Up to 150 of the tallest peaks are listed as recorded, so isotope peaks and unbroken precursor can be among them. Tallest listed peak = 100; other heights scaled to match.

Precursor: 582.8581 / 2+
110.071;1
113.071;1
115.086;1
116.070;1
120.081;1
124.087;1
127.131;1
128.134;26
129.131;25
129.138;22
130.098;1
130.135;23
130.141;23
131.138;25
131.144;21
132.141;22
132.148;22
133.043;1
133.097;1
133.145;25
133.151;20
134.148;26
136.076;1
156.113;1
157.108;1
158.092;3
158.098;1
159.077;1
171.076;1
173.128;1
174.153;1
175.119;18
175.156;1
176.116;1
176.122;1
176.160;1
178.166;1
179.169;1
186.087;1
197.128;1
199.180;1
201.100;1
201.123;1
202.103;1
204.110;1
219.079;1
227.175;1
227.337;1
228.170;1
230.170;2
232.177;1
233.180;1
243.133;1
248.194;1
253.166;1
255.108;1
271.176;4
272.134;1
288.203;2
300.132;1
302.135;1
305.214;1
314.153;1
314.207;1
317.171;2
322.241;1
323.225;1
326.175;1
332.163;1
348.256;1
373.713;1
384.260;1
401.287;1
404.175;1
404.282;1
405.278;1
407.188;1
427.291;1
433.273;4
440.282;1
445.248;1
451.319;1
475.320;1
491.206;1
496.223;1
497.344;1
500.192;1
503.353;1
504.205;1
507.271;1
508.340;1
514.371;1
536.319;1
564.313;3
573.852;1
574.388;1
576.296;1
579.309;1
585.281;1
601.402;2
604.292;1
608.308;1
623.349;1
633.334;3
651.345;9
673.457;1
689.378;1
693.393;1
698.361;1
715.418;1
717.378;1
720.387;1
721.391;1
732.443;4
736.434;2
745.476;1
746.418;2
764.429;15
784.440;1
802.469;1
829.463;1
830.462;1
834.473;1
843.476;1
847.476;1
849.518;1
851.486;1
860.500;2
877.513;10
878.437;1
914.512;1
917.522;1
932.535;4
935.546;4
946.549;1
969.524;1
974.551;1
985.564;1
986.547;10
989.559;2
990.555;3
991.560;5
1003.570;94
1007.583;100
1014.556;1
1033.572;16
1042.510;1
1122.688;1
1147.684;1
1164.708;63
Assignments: 127.131 [reporter], 128.134 [reporter], 129.131 [reporter], 129.138 [reporter], 130.135 [reporter], 130.141 [reporter], 131.138 [reporter], 131.144 [reporter], 132.141 [reporter], 132.148 [reporter], 133.145 [reporter], 133.151 [reporter], 134.148 [reporter], 157.108 [y1-H2O+], 158.092 [y1-NH3+], 175.119 [y1+], 176.122 [y1+ 13C], 271.176 [y2-NH3+], 288.203 [y2+], 305.214 [intact tag], 314.153 [internal-MSL-H2O], 314.207 [internal-SLL], 332.163 [internal-MSL], 384.260 [y3-NH3+], 401.287 [y3+], 405.278 [a1+], 427.291 [internal-SLLL], 433.273 [b1+], 445.248 [internal-MSLL], 497.344 [y4-NH3+], 514.371 [y4+], 536.319 [a2+], 564.313 [b2+], 573.852 [p-H2O++], 601.402 [y5+], 623.349 [a3+], 633.334 [b3-H2O+], 651.345 [b3+], 715.418 [y6-NH3+], 732.443 [y6+], 736.434 [a4+], 746.418 [b4-H2O+], 764.429 [b4+], 849.518 [a5+], 877.513 [b5+], 1164.708 [p+]
Interpretation: (tmtpro)-QMSLLLR
Certainty: 99%
Chemical formula: C45[13C]7H94N12[15N]2O13S | Theoretical neutral mass: 1163.7021 Da | Matched intensity: 60% | Bond coverage: 6 of 6 | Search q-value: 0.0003

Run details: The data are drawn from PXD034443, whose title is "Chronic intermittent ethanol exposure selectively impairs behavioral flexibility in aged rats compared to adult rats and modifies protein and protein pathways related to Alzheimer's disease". This one is from Rattus norvegicus. The proteins underwent trypsin digestion. For these measurements the instrument was Q Exactive HF.